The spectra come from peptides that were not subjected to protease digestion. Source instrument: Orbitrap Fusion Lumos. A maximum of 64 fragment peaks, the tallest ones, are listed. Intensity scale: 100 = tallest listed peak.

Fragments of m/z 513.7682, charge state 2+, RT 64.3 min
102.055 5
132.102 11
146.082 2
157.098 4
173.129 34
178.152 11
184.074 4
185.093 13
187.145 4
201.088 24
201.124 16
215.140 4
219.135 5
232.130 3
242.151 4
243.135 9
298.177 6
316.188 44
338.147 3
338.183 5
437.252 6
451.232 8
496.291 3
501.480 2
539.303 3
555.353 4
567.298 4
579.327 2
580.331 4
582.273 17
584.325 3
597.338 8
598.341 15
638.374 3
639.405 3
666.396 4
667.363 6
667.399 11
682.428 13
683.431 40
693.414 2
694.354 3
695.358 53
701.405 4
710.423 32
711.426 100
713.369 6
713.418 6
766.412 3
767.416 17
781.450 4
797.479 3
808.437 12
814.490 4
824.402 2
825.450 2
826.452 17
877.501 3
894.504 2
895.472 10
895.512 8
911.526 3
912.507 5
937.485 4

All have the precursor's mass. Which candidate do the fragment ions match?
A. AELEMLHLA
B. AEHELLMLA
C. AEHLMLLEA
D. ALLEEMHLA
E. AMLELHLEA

C: AEHLMLLEA. Matches among the b and y ions: 6 for A, 5 for B, 8 for C, 2 for D and 3 for E.

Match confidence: confident, 99%
Fragment ions:
immonium E	102.055
b2	201.088
b3	338.147
b4	451.232
b5	582.273
a6	667.363
b6	695.358
b7	808.437
y7	826.452
b8	937.485
Likely also present: RLPETLPSL (2+, m/z 513.30): y1 132.102, y2 219.135, y3 316.188, b4 496.291, b5 597.338, b6 710.423, b8 894.504